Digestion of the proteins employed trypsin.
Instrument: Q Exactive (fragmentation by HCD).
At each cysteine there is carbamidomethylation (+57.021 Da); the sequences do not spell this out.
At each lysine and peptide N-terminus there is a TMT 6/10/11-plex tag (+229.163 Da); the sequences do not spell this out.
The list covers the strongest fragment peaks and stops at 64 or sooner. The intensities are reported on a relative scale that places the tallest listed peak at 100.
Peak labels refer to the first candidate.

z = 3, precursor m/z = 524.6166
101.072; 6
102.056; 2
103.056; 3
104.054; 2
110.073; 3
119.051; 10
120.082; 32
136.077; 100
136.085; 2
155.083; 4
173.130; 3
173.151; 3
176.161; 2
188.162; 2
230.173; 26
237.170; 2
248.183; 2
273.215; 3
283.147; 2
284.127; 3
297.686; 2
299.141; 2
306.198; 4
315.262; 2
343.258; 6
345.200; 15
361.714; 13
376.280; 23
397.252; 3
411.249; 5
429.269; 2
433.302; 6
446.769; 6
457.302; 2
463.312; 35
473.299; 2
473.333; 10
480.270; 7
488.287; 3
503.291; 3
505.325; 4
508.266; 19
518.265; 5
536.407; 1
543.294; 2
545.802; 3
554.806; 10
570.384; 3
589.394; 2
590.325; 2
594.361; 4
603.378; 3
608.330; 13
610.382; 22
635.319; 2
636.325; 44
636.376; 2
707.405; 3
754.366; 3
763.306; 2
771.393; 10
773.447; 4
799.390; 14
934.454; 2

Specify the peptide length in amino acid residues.
The peptide is 8 residues long.

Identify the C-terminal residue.
Lysine, symbol K.

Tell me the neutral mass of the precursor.
Result 1570.828 Da; calc: (m/z − 1.00728) × 3.

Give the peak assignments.
- 376.280: y1
- 463.312: y2
- 610.382: y3
- 773.447: y4
- 345.200: b1
- 508.266: b2
- 636.325: b3
- 799.390: b4
- 480.270: a2
- 608.330: a3
- 771.393: a4
- 101.072: Imm-Q
- 120.082: Imm-F
- 136.077: Imm-Y
- 230.173: cleaved tag

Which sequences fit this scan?
DYQYYFSK (almost certain)